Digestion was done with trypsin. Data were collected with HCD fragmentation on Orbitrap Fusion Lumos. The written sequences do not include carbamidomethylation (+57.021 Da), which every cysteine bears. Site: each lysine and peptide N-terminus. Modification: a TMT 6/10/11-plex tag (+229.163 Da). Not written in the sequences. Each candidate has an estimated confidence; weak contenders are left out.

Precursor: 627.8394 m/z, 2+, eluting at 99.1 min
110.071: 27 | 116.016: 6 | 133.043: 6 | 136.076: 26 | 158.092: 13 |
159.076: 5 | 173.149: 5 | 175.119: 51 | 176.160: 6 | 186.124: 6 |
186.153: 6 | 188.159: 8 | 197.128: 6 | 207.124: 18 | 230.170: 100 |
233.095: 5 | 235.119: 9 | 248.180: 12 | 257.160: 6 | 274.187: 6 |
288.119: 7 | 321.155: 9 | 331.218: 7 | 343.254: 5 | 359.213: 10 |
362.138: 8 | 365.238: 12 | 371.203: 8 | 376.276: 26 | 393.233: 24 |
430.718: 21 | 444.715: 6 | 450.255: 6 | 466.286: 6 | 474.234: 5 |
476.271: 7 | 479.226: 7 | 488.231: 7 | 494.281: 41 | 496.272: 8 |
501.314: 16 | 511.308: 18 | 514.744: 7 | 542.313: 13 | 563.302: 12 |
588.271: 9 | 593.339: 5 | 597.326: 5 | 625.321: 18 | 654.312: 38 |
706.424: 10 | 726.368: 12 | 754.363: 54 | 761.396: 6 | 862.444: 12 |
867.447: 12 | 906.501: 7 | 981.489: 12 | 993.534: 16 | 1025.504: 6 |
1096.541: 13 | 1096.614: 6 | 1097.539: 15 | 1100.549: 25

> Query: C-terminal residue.
Arginine (R)

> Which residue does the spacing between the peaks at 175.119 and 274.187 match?
The gap is 99.068, which matches valine (V), residue mass 99.068.

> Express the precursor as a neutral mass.
1253.664 Da, i.e. (m/z − 1.00728) × 2.

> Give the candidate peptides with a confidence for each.
YTMEINVR, very high, 99%

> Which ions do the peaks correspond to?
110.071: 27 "n/a" | 116.016: 6 "n/a" | 133.043: 6 "n/a" | 136.076: 26 "immonium Y" | 158.092: 13 "y1-NH3" |
159.076: 5 "n/a" | 173.149: 5 "n/a" | 175.119: 51 "y1" | 176.160: 6 "n/a" | 186.124: 6 "n/a" |
186.153: 6 "n/a" | 188.159: 8 "n/a" | 197.128: 6 "n/a" | 207.124: 18 "n/a" | 230.170: 100 "intact tag" |
233.095: 5 "n/a" | 235.119: 9 "n/a" | 248.180: 12 "n/a" | 257.160: 6 "y2-NH3" | 274.187: 6 "y2" |
288.119: 7 "n/a" | 321.155: 9 "n/a" | 331.218: 7 "n/a" | 343.254: 5 "n/a" | 359.213: 10 "n/a" |
362.138: 8 "TME internal" | 365.238: 12 "a1" | 371.203: 8 "y3-NH3" | 376.276: 26 "n/a" | 393.233: 24 "b1" |
430.718: 21 "n/a" | 444.715: 6 "n/a" | 450.255: 6 "n/a" | 466.286: 6 "a2" | 474.234: 5 "n/a" |
476.271: 7 "b2-H2O" | 479.226: 7 "n/a" | 488.231: 7 "n/a" | 494.281: 41 "b2" | 496.272: 8 "n/a" |
501.314: 16 "y4" | 511.308: 18 "n/a" | 514.744: 7 "n/a" | 542.313: 13 "n/a" | 563.302: 12 "n/a" |
588.271: 9 "n/a" | 593.339: 5 "n/a" | 597.326: 5 "a3" | 625.321: 18 "b3" | 654.312: 38 "n/a" |
706.424: 10 "n/a" | 726.368: 12 "a4" | 754.363: 54 "b4" | 761.396: 6 "y6" | 862.444: 12 "y7" |
867.447: 12 "b5" | 906.501: 7 "n/a" | 981.489: 12 "b6" | 993.534: 16 "n/a" | 1025.504: 6 "n/a" |
1096.541: 13 "n/a" | 1096.614: 6 "n/a" | 1097.539: 15 "n/a" | 1100.549: 25 "n/a"

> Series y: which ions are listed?
y1, y2, y4, y6 and y7.

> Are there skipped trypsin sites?
No site was missed.